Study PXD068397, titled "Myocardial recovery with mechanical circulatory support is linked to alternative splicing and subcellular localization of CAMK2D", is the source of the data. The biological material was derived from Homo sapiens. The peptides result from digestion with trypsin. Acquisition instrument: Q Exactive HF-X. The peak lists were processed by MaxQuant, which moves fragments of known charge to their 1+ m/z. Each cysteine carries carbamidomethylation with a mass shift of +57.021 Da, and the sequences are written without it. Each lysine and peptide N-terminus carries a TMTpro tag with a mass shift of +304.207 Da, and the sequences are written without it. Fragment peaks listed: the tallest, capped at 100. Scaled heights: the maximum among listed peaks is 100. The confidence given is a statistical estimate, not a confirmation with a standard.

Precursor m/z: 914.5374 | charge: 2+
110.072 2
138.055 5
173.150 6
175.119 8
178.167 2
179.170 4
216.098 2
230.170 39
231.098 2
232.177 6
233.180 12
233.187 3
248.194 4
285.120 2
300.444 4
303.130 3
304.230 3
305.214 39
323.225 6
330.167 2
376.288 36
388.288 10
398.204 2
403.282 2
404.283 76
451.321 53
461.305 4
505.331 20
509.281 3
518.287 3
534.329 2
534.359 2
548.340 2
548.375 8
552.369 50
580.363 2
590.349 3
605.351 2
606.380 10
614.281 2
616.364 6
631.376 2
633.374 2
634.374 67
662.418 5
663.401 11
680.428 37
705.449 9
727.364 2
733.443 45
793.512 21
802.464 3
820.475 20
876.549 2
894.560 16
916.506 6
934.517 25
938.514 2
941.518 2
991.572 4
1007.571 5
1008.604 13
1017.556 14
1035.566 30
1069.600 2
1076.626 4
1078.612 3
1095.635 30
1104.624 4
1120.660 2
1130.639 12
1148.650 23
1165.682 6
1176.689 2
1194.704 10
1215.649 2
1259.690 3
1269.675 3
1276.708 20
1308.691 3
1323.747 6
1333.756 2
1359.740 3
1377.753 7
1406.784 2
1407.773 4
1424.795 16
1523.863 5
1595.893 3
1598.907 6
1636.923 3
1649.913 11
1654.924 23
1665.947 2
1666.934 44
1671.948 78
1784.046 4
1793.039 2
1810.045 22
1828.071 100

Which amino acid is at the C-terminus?
That is lysine (K).

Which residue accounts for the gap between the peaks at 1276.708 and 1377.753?
The observed gap, 101.045, agrees with the residue mass of threonine (T), 101.048.

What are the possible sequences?
1. VTEVSNTLQTK (prob. 99%)

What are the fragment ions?
internal NT: 216.098
internal TE: 231.098
internal SNT-H2O: 285.120
internal SNT: 303.130
cleaved tag: 305.214
internal TEV: 330.167
a1: 376.288
b1: 404.283
y1: 451.321
b2: 505.331
y2-H2O: 534.359
y2: 552.369
a3: 606.380
b3-H2O: 616.364
b3: 634.374
y3-H2O: 662.418
y3-NH3: 663.401
y3: 680.428
a4: 705.449
b4: 733.443
y4: 793.512
b5-H2O: 802.464
b5: 820.475
y5-H2O: 876.549
y5: 894.560
b6-H2O: 916.506
b6: 934.517
y6-NH3: 991.572
a7: 1007.571
y6: 1008.604
b7-H2O: 1017.556
b7: 1035.566
y7-NH3: 1078.612
y7: 1095.635
a8: 1120.660
b8-H2O: 1130.639
b8: 1148.650
y8-H2O: 1176.689
y8: 1194.704
b9-NH3: 1259.690
b9: 1276.708
y9: 1323.747
b10-H2O: 1359.740
b10: 1377.753
y10-H2O: 1406.784
y10-NH3: 1407.773
y10: 1424.795
precursor: 1828.071

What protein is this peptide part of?
EMILIN-3 (EMILIN3, Q9NT22), residues 255 to 265.